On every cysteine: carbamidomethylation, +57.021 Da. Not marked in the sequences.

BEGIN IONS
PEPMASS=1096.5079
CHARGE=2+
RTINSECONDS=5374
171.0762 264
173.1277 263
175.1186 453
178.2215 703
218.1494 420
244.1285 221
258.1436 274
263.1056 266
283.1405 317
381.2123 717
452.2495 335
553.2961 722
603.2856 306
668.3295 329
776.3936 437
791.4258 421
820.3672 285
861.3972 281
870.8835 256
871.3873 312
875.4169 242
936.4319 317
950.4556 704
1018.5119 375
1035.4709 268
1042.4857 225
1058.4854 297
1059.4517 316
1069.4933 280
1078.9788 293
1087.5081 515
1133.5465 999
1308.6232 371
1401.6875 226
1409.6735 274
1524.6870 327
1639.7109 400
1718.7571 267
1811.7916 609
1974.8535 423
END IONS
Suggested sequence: YELRVDLEDFEN[+0.9840]N[+0.9840]TAYAK
Posterior probability: 0.99
Elemental formula: C97H142N22O36; Monoisotopic mass: 2190.9957 Da; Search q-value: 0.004; From protein: Microfibril-associated glycoprotein 4 (MFAP4, P55083); Position in protein: 126-143; Species: Homo sapiens
Peak assignments: {"218.1494": "y2", "381.2123": "y3", "452.2495": "y4", "553.2961": "y5", "668.3295": "y6", "1059.4517": "y9", "950.4556": "y16++", "776.3936": "b6", "1018.5119": "b8", "1133.5465": "b9", "1409.6735": "b11", "1524.6870": "b12", "1639.7109": "b13", "820.3672": "b13++", "870.8835": "b14++", "1811.7916": "b15", "1974.8535": "b16", "1087.5081": "prec-H2O++", "871.3873": "b14++ M+1"}

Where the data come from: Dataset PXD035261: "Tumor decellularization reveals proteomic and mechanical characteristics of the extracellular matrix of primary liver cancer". Species of origin: Homo sapiens. The protein sample was treated with trypsin for digestion. Which instrument and fragmentation? Orbitrap Fusion Lumos and HCD.